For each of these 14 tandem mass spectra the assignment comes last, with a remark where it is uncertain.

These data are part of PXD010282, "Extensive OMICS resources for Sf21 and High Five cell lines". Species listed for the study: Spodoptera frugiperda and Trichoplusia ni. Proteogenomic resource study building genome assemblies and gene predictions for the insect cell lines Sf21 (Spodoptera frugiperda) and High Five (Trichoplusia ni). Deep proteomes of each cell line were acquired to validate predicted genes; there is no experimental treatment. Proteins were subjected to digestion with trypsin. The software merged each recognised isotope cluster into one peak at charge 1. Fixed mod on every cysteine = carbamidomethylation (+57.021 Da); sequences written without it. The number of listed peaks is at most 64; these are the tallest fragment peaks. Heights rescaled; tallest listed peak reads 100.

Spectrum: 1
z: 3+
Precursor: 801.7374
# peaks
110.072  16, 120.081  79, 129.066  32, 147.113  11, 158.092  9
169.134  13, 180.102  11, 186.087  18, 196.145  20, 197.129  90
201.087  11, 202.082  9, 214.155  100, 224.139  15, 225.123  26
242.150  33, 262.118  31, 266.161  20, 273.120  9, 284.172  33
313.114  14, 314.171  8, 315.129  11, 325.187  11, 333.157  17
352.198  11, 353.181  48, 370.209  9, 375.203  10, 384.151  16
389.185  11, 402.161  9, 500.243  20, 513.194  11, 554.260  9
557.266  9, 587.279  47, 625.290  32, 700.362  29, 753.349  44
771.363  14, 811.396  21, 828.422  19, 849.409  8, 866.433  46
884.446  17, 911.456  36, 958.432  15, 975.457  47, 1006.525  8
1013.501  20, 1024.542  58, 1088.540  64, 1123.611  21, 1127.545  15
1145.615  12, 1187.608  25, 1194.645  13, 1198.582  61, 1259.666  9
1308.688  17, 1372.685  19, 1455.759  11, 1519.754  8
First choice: QIQSNAELFNAVLM[Oxidation]QLSSEHK
Estimated probability: 99%
Other possibilities: none
Formula: C103H167N29O35S
Organism: Spodoptera frugiperda
Fragment assignments: 110.072 -> immonium H | 120.081 -> immonium F | 147.113 -> y1+ | 158.092 -> internal NA-CO | 186.087 -> internal NA | 201.087 -> internal AE | 202.082 -> internal SN | 214.155 -> a2+ | 224.139 -> b2-H2O+ | 225.123 -> b2-NH3+ | 242.150 -> b2+ | 262.118 -> internal FN | 266.161 -> y2-H2O+ | 273.120 -> internal SNA | 284.172 -> y2+ | 314.171 -> internal AEL | 315.129 -> internal NAE | 333.157 -> internal FNA | 352.198 -> b3-H2O+ | 353.181 -> b3-NH3+ | 370.209 -> b3+ | 375.203 -> internal LFN | 389.185 -> internal LM[Oxidation]Q | 402.161 -> internal SNAE | 500.243 -> y4+ | 554.260 -> b5-NH3+ | 587.279 -> y5+ | 625.290 -> b6-NH3+ | 700.362 -> y6+ | 753.349 -> b7-H2O+ | 771.363 -> b7+ | 811.396 -> y7-NH3+ | 828.422 -> y7+ | 866.433 -> b8-H2O+ | 884.446 -> b8+ | 911.456 -> y8-CH4SO+ | 958.432 -> y8-NH3+ | 975.457 -> y8+ | 1013.501 -> b9-H2O+ | 1024.542 -> y9-CH4SO+ | 1088.540 -> y9+ | 1123.611 -> y10-CH4SO+ | 1127.545 -> b10-H2O+ | 1187.608 -> y10+ | 1194.645 -> y11-CH4SO+ | 1198.582 -> b11-H2O+ | 1308.688 -> y12-CH4SO+ | 1372.685 -> y12+ | 1455.759 -> y13-CH4SO+ | 1519.754 -> y13+

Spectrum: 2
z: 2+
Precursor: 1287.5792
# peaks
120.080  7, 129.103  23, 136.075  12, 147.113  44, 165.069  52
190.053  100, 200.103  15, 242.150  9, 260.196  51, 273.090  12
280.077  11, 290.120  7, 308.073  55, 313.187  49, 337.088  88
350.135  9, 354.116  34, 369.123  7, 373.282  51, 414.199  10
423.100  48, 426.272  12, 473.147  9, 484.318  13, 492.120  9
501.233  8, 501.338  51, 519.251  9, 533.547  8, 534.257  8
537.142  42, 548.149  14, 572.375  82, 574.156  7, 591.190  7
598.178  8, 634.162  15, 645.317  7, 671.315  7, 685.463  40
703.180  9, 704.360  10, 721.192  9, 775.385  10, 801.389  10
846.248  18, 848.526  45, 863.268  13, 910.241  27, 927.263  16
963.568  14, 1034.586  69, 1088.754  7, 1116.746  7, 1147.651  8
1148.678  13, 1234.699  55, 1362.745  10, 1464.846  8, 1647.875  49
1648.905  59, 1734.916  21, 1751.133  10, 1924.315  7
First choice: [Acetyl]-M[Oxidation]M[Oxidation]CDNNSPSTQSIADYLAQLLK
Estimated probability: 99%
Other possibilities: none
Formula: C106H172N28O40S3
Fragment assignments: 129.103 -> y1-H2O+ | 136.075 -> immonium Y | 147.113 -> y1+ | 190.053 -> b1+ | 200.103 -> internal AQ | 242.150 -> internal QL | 260.196 -> y2+ | 273.090 -> b2-CH4SO+ | 280.077 -> internal M[Oxidation]C-CO | 308.073 -> internal M[Oxidation]C | 313.187 -> internal LAQ | 337.088 -> b2+ | 350.135 -> internal ADY | 373.282 -> y3+ | 414.199 -> internal PSTQ | 423.100 -> internal M[Oxidation]CD | 426.272 -> internal LAQL | 484.318 -> y4-NH3+ | 501.233 -> internal PSTQS | 501.338 -> y4+ | 537.142 -> internal M[Oxidation]CDN | 548.149 -> b4-CH4SO+ | 572.375 -> y5+ | 685.463 -> y6+ | 848.526 -> y7+ | 863.268 -> b7-CH4SO+ | 910.241 -> b7-NH3+ | 927.263 -> b7+ | 1034.586 -> y9+ | 1234.699 -> y11+ | 1362.745 -> y12+ | 1647.875 -> y15+ | 1734.916 -> y16+

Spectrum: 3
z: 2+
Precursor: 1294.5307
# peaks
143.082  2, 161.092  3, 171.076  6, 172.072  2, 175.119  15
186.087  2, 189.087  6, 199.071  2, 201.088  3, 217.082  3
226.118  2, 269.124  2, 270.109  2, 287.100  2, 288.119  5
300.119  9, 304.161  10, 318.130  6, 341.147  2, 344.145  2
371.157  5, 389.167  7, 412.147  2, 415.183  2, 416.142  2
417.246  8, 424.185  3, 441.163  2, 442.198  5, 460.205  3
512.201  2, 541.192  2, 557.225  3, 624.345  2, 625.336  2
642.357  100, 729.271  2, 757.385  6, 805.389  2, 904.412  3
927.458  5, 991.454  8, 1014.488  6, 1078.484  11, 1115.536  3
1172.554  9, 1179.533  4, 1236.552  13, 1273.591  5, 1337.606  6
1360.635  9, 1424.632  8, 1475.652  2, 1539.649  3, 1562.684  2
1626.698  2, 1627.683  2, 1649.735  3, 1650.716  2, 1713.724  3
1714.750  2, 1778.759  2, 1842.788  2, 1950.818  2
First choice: TSEAANGDESSDSTGTSSM[Oxidation]DPQLER
Estimated probability: 99%
Other possibilities: none
Formula: C98H158N30O50S
Organism: Spodoptera frugiperda
Fragment assignments: 143.082 -> internal AA | 161.092 -> a2+ | 171.076 -> b2-H2O+ | 172.072 -> internal NG | 175.119 -> y1+ | 186.087 -> internal AN | 189.087 -> b2+ | 199.071 -> internal SE-H2O | 201.088 -> internal EA | 217.082 -> internal SE | 226.118 -> internal PQ | 270.109 -> internal SEA-H2O | 287.100 -> internal NGD | 288.119 -> internal SEA | 300.119 -> b3-H2O+ | 304.161 -> y2+ | 318.130 -> b3+ | 341.147 -> internal DPQ | 371.157 -> b4-H2O+ | 389.167 -> b4+ | 416.142 -> internal NGDE | 417.246 -> y3+ | 442.198 -> b5-H2O+ | 460.205 -> b5+ | 557.225 -> b6-NH3+ | 624.345 -> y5-H2O+ | 625.336 -> y5-NH3+ | 642.357 -> y5+ | 729.271 -> b8-NH3+ | 757.385 -> y6+ | 904.412 -> y7+ | 927.458 -> y8-CH4SO+ | 991.454 -> y8+ | 1014.488 -> y9-CH4SO+ | 1078.484 -> y9+ | 1115.536 -> y10-CH4SO+ | 1172.554 -> y11-CH4SO+ | 1179.533 -> y10+ | 1236.552 -> y11+ | 1337.606 -> y12+ | 1360.635 -> y13-CH4SO+ | 1424.632 -> y13+ | 1539.649 -> y14+ | 1626.698 -> y15+ | 1649.735 -> y16-CH4SO+ | 1713.724 -> y16+ | 1778.759 -> y17-CH4SO+ | 1950.818 -> y19-CH4SO+

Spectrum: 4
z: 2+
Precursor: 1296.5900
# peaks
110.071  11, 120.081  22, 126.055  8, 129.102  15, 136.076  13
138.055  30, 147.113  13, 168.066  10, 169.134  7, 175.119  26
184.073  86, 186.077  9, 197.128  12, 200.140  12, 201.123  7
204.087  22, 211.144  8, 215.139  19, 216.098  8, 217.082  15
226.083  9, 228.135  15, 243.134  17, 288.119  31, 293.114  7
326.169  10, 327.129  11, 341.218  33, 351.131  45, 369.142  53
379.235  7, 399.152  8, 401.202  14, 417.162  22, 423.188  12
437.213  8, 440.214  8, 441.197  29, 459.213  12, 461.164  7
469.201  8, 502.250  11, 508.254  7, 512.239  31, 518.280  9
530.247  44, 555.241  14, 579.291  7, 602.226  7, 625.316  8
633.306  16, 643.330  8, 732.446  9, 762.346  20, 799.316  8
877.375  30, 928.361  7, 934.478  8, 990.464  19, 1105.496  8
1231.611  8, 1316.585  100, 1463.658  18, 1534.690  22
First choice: LYNGQDNEYTVM[Oxidation]VDNLQAAFDR
Estimated probability: 60%
Other possibilities: none
Fragment assignments: 120.081 -> immonium F | 136.076 -> immonium Y | 175.119 -> y1+ | 437.213 -> y3+ | 508.254 -> y4+ | 579.291 -> y5+ | 934.478 -> y8+ | 1231.611 -> y11-CH4SO+

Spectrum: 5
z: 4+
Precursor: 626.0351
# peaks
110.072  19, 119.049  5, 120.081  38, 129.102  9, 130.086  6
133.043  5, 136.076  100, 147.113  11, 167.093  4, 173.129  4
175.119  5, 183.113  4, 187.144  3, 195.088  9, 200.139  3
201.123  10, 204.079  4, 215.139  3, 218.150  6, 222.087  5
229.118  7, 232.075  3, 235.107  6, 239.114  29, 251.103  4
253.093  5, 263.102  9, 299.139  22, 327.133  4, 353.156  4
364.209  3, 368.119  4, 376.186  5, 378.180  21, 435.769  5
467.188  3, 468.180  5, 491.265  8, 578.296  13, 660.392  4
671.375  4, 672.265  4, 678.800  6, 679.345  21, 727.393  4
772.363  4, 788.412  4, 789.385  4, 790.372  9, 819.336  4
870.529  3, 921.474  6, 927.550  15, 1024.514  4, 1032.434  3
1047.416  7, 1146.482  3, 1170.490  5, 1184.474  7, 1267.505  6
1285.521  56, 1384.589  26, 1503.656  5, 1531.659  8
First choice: THNDFGFVDHDVFYQTSICAK
Estimated probability: 99%
Other possibilities: none
Formula: C112H157N29O35S
Fragment assignments: 110.072 -> immonium H | 120.081 -> immonium F | 129.102 -> y1-H2O+ | 130.086 -> y1-NH3+ | 133.043 -> immonium C(cam) | 136.076 -> immonium Y | 147.113 -> y1+ | 200.139 -> y2-H2O+ | 201.123 -> y2-NH3+ | 204.079 -> internal CA-CO | 218.150 -> y2+ | 232.075 -> internal CA | 235.107 -> internal DF-CO | 239.114 -> b2+ | 253.093 -> internal DH | 263.102 -> internal DF | 353.156 -> b3+ | 368.119 -> internal DHD | 378.180 -> y3+ | 467.188 -> internal VDHD | 468.180 -> b4+ | 491.265 -> y4+ | 578.296 -> y5+ | 679.345 -> y6+ | 789.385 -> y7-H2O+ | 790.372 -> y7-NH3+ | 819.336 -> b7+ | 1170.490 -> b10+ | 1267.505 -> b11-H2O+ | 1285.521 -> b11+ | 1384.589 -> b12+ | 1503.656 -> a13+ | 1531.659 -> b13+

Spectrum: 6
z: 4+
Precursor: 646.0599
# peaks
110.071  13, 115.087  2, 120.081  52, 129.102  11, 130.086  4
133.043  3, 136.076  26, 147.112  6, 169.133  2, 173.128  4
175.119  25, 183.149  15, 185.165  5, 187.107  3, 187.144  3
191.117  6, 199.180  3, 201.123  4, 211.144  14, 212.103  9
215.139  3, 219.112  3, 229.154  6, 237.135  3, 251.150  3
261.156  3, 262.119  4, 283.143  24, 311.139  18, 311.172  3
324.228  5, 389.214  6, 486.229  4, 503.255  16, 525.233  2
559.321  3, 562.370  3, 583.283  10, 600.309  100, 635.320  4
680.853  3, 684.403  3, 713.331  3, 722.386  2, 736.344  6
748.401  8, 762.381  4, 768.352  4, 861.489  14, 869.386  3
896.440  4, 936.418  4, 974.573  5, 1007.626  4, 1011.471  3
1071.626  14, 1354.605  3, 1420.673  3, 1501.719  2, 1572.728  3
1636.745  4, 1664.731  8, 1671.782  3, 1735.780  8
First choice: YFVDM[Oxidation]KPTWHVDEAFVPNVDR
Estimated probability: 98%
Other possibilities: none
Formula: C119H169N29O34S
Fragment assignments: 110.071 -> immonium H | 120.081 -> immonium F | 136.076 -> immonium Y | 175.119 -> y1+ | 191.117 -> internal AF-CO | 212.103 -> internal PN | 219.112 -> internal AF | 237.135 -> internal HV | 283.143 -> a2+ | 311.139 -> b2+ | 311.172 -> internal VPN | 389.214 -> y3+ | 486.229 -> y4-NH3+ | 503.255 -> y4+ | 525.233 -> b4+ | 583.283 -> y5-NH3+ | 600.309 -> y5+ | 736.344 -> internal PTWHVD | 768.352 -> b12++ | 1420.673 -> b11+ | 1636.745 -> a13+ | 1664.731 -> b13+ | 1671.782 -> b14-CH4SO+ | 1735.780 -> b14+

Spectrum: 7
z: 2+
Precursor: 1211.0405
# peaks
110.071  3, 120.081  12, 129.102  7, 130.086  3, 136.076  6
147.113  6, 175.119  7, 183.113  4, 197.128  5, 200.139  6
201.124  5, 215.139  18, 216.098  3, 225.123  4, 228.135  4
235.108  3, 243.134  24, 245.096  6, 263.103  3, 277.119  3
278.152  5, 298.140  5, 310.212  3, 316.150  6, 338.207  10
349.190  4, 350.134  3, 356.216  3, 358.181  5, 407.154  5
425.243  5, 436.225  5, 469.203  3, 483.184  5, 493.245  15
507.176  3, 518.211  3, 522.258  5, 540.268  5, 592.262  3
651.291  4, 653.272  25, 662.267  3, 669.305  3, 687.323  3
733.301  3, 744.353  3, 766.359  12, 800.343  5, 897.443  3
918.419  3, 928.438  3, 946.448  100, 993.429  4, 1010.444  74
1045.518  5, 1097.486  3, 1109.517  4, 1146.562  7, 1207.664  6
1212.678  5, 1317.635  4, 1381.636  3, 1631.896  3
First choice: ELLSDFGYDGNTVPM[Oxidation]ICGSAMK
Estimated probability: 99%
Other possibilities: none
Formula: C103H161N25O36S3
Fragment assignments: 120.081 -> immonium F | 129.102 -> y1-H2O+ | 130.086 -> y1-NH3+ | 136.076 -> immonium Y | 147.113 -> y1+ | 183.113 -> internal LS-H2O | 197.128 -> internal VP | 201.124 -> internal LS | 215.139 -> a2+ | 216.098 -> internal NT | 225.123 -> b2-H2O+ | 235.108 -> internal DF-CO | 243.134 -> b2+ | 245.096 -> internal PM[Oxidation] | 263.103 -> internal DF | 278.152 -> y2+ | 298.140 -> internal LSD-H2O | 316.150 -> internal LSD | 338.207 -> b3-H2O+ | 349.190 -> y3+ | 350.134 -> internal SDF | 356.216 -> b3+ | 358.181 -> internal PM[Oxidation]I | 407.154 -> internal SDFG | 425.243 -> b4-H2O+ | 436.225 -> y4+ | 483.184 -> internal DFGY | 493.245 -> y5+ | 518.211 -> internal PM[Oxidation]IC | 540.268 -> b5-H2O+ | 653.272 -> y6+ | 662.267 -> internal PM[Oxidation]ICGS | 687.323 -> b6-H2O+ | 744.353 -> b7-H2O+ | 766.359 -> y7+ | 946.448 -> y9-CH4SO+ | 993.429 -> y9-NH3+ | 1010.444 -> y9+ | 1045.518 -> y10-CH4SO+ | 1097.486 -> b10+ | 1109.517 -> y10+ | 1146.562 -> y11-CH4SO+ | 1317.635 -> y13-CH4SO+ | 1381.636 -> y13+

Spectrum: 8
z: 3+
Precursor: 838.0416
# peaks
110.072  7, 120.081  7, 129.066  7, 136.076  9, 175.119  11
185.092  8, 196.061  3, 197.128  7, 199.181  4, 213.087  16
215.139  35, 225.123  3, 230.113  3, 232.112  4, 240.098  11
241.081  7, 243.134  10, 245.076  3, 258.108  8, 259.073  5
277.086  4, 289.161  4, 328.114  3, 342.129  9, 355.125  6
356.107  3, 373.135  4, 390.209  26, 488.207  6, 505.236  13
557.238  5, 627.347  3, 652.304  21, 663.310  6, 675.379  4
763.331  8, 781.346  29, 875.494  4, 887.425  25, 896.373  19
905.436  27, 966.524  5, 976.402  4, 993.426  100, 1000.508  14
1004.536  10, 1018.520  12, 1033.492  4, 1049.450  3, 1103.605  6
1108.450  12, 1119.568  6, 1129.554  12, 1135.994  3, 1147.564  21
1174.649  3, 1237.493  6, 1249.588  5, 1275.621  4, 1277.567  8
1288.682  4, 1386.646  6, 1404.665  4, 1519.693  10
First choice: EILDRYDLEQEDPDEFDTNR
Estimated probability: 99%
Other possibilities: none
Formula: C106H158N28O43
Fragment assignments: 120.081 -> immonium F | 136.076 -> immonium Y | 175.119 -> y1+ | 185.092 -> internal DP-CO | 213.087 -> internal DP | 215.139 -> a2+ | 225.123 -> b2-H2O+ | 230.113 -> internal EQ-CO | 240.098 -> internal EQ-H2O | 243.134 -> b2+ | 245.076 -> internal ED | 258.108 -> internal EQ | 289.161 -> y2+ | 328.114 -> internal DPD | 342.129 -> internal EDP | 355.125 -> internal QED-H2O | 373.135 -> internal QED | 390.209 -> y3+ | 488.207 -> y4-NH3+ | 505.236 -> y4+ | 627.347 -> b5+ | 652.304 -> y5+ | 763.331 -> y6-H2O+ | 781.346 -> y6+ | 887.425 -> b7-H2O+ | 896.373 -> y7+ | 905.436 -> b7+ | 976.402 -> y8-NH3+ | 993.426 -> y8+ | 1000.508 -> b8-H2O+ | 1018.520 -> b8+ | 1108.450 -> y9+ | 1119.568 -> a9+ | 1129.554 -> b9-H2O+ | 1147.564 -> b9+ | 1237.493 -> y10+ | 1275.621 -> b10+ | 1386.646 -> b11-H2O+ | 1404.665 -> b11+ | 1519.693 -> b12+

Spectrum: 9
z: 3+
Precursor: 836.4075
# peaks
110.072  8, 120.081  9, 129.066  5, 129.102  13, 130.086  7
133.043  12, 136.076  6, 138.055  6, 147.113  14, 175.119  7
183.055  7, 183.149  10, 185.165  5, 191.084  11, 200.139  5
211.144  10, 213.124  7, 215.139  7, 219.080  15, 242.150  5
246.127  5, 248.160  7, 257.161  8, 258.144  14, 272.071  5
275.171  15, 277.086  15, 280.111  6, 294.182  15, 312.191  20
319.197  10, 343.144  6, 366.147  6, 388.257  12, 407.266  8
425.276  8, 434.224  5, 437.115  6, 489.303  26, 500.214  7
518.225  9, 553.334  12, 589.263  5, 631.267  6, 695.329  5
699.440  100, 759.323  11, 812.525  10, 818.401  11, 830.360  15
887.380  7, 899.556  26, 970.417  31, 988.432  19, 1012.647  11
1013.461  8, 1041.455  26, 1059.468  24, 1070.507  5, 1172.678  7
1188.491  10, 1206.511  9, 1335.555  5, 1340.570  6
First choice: M[Oxidation]AFQHQAGTAM[Oxidation]ECLSIPITLQK
Estimated probability: 99%
Other possibilities: none
Formula: C107H175N29O34S3
Organism: Spodoptera frugiperda
Fragment assignments: 110.072 -> immonium H | 120.081 -> immonium F | 129.066 -> internal AG | 129.102 -> y1-H2O+ | 130.086 -> y1-NH3+ | 133.043 -> immonium C(cam) | 147.113 -> y1+ | 183.149 -> internal IP-CO | 191.084 -> a2+ | 211.144 -> internal IP | 215.139 -> internal IT | 219.080 -> b2+ | 242.150 -> internal LQ | 257.161 -> y2-H2O+ | 258.144 -> y2-NH3+ | 275.171 -> y2+ | 277.086 -> internal M[Oxidation]E | 294.182 -> internal PIT-H2O | 312.191 -> internal PIT | 366.147 -> b3+ | 388.257 -> y3+ | 425.276 -> internal IPIT | 437.115 -> internal M[Oxidation]EC | 489.303 -> y4+ | 553.334 -> internal PITLQ | 631.267 -> b5+ | 695.329 -> b6-CH4SO+ | 699.440 -> y6+ | 759.323 -> b6+ | 812.525 -> y7+ | 830.360 -> b7+ | 887.380 -> b8+ | 899.556 -> y8+ | 970.417 -> b9-H2O+ | 988.432 -> b9+ | 1012.647 -> y9+ | 1041.455 -> b10-H2O+ | 1059.468 -> b10+ | 1172.678 -> y10+ | 1188.491 -> b11-H2O+ | 1206.511 -> b11+ | 1335.555 -> b12+

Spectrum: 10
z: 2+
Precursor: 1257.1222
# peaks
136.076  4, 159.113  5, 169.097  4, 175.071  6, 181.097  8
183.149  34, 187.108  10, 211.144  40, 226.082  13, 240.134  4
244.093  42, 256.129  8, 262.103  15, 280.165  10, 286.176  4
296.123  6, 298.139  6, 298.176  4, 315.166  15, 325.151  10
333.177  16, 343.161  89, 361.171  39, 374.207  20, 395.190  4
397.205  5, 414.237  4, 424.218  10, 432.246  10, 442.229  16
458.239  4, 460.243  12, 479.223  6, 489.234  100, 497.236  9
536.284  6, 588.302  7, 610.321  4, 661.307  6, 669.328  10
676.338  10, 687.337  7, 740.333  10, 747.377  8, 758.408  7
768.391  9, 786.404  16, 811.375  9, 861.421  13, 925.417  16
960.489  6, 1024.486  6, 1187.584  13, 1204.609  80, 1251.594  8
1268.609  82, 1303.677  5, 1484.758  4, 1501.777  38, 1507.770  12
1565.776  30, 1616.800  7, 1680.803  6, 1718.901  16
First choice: SSSVVPLYDPTVPFVNAGM[Oxidation]NQFK
Estimated probability: 99%
Other possibilities: none
Formula: C114H173N27O35S
Fragment assignments: 136.076 -> immonium Y | 159.113 -> internal SV-CO | 169.097 -> internal SV-H2O | 175.071 -> b2+ | 183.149 -> internal PL-CO | 187.108 -> internal SV | 211.144 -> internal PL | 244.093 -> b3-H2O+ | 262.103 -> b3+ | 280.165 -> internal PTV-H2O | 286.176 -> internal SVV | 298.176 -> internal PTV | 333.177 -> a4+ | 343.161 -> b4-H2O+ | 361.171 -> b4+ | 374.207 -> internal PLY | 432.246 -> a5+ | 442.229 -> b5-H2O+ | 458.239 -> internal PFVN | 460.243 -> b5+ | 489.234 -> internal PLYD | 536.284 -> y4+ | 676.338 -> y6-CH4SO+ | 687.337 -> internal PLYDPT | 740.333 -> y6+ | 747.377 -> y7-CH4SO+ | 811.375 -> y7+ | 861.421 -> y8-CH4SO+ | 925.417 -> y8+ | 960.489 -> y9-CH4SO+ | 1024.486 -> y9+ | 1204.609 -> y22-H2O++ | 1268.609 -> y11+ | 1303.677 -> y12-CH4SO+ | 1501.777 -> y14-CH4SO+ | 1565.776 -> y14+ | 1616.800 -> y15-CH4SO+ | 1680.803 -> y15+

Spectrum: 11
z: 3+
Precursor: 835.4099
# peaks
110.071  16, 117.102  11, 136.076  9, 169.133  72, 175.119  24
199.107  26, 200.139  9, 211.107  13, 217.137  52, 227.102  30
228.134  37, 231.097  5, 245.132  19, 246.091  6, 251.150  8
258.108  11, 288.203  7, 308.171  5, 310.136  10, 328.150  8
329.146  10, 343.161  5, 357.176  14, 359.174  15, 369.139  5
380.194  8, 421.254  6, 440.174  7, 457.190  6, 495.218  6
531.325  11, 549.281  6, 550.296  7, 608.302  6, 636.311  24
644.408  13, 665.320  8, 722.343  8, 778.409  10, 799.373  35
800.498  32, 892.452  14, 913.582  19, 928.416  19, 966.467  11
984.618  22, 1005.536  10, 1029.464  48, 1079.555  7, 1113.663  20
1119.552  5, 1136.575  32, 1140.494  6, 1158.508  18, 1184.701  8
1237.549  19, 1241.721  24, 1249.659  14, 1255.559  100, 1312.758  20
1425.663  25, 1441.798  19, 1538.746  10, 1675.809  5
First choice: LMNLDLEHLGIPETEYSCTIR
Estimated probability: 99%
Other possibilities: none
Formula: C108H174N28O36S2
Fragment assignments: 110.071 -> immonium H | 136.076 -> immonium Y | 175.119 -> y1+ | 199.107 -> internal PE-CO | 200.139 -> internal NL-CO | 217.137 -> a2+ | 227.102 -> internal PE | 228.134 -> internal NL | 231.097 -> internal ET | 245.132 -> b2+ | 246.091 -> internal MN | 251.150 -> internal HL | 288.203 -> y2+ | 308.171 -> internal HLG | 328.150 -> internal PET | 343.161 -> internal NLD | 359.174 -> b3+ | 380.194 -> internal LEH | 421.254 -> internal HLGI | 457.190 -> internal PETE | 495.218 -> internal DLEH | 549.281 -> y4+ | 636.311 -> y5+ | 799.373 -> y6+ | 928.416 -> y7+ | 966.467 -> b8+ | 1029.464 -> y8+ | 1079.555 -> b9+ | 1119.552 -> b10-NH3+ | 1136.575 -> b10+ | 1140.494 -> y9-H2O+ | 1158.508 -> y9+ | 1237.549 -> y10-H2O+ | 1249.659 -> b11+ | 1255.559 -> y10+ | 1425.663 -> y12+ | 1538.746 -> y13+ | 1675.809 -> y14+

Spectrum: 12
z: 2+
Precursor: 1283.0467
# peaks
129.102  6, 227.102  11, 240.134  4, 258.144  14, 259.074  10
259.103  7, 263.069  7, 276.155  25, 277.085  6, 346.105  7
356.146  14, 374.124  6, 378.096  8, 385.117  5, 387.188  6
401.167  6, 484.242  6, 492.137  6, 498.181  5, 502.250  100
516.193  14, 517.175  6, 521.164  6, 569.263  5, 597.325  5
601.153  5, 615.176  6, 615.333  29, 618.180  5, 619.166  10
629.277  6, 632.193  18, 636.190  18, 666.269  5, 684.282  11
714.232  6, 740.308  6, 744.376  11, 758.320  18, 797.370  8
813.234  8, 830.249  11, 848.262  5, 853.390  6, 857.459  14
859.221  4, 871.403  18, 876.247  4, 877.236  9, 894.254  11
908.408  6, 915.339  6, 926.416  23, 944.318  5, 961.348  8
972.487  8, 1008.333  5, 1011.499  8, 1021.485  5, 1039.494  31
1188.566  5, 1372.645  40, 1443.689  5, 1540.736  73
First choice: EM[Oxidation]SGNDM[Oxidation]DIPAPSSEDLELPEEK
Estimated probability: 99%
Other possibilities: none
Formula: C104H165N25O46S2
Fragment assignments: 129.102 -> y1-H2O+ | 227.102 -> internal PE | 258.144 -> y2-H2O+ | 259.074 -> b2-H2O+ | 259.103 -> internal SGN | 263.069 -> internal DM[Oxidation] | 276.155 -> y2+ | 277.085 -> b2+ | 346.105 -> b3-H2O+ | 356.146 -> internal PEE | 378.096 -> internal DM[Oxidation]D | 387.188 -> y3-H2O+ | 401.167 -> internal PSSE | 484.242 -> y4-H2O+ | 492.137 -> internal NDM[Oxidation]D | 502.250 -> y4+ | 516.193 -> internal PSSED | 517.175 -> b5-H2O+ | 597.325 -> y5-H2O+ | 615.333 -> y5+ | 629.277 -> internal PSSEDL | 632.193 -> b6-H2O+ | 744.376 -> y6+ | 857.459 -> y7+ | 894.254 -> b8-H2O+ | 961.348 -> b9-CH4SO+ | 972.487 -> y8+ | 1008.333 -> b9-NH3+ | 1188.566 -> y10+ | 1372.645 -> y12+ | 1443.689 -> y13+ | 1540.736 -> y14+

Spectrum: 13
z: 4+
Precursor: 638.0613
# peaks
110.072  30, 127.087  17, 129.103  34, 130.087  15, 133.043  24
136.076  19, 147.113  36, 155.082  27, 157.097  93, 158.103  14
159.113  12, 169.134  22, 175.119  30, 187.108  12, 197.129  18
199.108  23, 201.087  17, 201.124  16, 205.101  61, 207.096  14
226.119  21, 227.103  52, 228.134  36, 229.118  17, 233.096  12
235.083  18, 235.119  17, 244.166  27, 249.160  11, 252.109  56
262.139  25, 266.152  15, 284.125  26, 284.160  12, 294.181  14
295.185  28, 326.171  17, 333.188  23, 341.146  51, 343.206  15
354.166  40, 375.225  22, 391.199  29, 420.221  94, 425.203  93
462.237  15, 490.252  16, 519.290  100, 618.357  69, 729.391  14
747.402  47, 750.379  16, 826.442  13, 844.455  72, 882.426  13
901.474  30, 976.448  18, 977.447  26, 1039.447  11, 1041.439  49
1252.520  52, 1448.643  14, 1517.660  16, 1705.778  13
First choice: NHNDDTSKPQDPVSLGPEVVSASR
Estimated probability: 90%
Other possibilities: none
Formula: C105H169N33O41
Organism: Spodoptera frugiperda
Fragment assignments: 110.072 -> immonium H | 175.119 -> y1+ | 235.083 -> b2-NH3+ | 252.109 -> b2+ | 266.152 -> internal PVS-H2O | 284.125 -> internal GPE | 284.160 -> internal PVS | 326.171 -> internal PEV | 333.188 -> y3+ | 341.146 -> internal PQD | 420.221 -> y4+ | 519.290 -> y5+ | 618.357 -> y6+ | 729.391 -> y7-H2O+ | 747.402 -> y7+ | 826.442 -> y8-H2O+ | 844.455 -> y8+ | 901.474 -> y9+ | 1252.520 -> b11+ | 1448.643 -> b13+ | 1517.660 -> b14-H2O+ | 1705.778 -> b16+

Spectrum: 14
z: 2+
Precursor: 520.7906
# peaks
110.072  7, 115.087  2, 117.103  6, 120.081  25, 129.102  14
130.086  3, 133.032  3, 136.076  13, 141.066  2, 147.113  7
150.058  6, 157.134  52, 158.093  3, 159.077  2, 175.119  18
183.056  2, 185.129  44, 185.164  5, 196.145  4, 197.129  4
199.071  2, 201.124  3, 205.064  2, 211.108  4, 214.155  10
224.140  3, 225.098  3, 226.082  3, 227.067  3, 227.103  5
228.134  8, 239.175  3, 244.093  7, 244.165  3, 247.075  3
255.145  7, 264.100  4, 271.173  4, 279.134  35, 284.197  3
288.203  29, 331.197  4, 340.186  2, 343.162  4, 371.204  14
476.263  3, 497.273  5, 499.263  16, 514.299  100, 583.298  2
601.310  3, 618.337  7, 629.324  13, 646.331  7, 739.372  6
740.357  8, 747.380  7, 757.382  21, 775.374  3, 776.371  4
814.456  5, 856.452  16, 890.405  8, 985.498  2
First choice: ALVQDPEIR
Estimated probability: 99%
Other possibilities: none
Formula: C45H77N13O15
Fragment assignments: 157.134 -> a2+ | 158.093 -> y1-NH3+ | 175.119 -> y1+ | 185.129 -> b2+ | 227.103 -> internal PE | 228.134 -> internal VQ | 244.093 -> internal QD | 271.173 -> y2-NH3+ | 284.197 -> b3+ | 288.203 -> y2+ | 340.186 -> internal PEI | 343.162 -> internal VQD | 476.263 -> y8-H2O++ | 497.273 -> y4-NH3+ | 514.299 -> y4+ | 629.324 -> y5+ | 739.372 -> y6-H2O+ | 740.357 -> y6-NH3+ | 757.382 -> y6+ | 856.452 -> y7+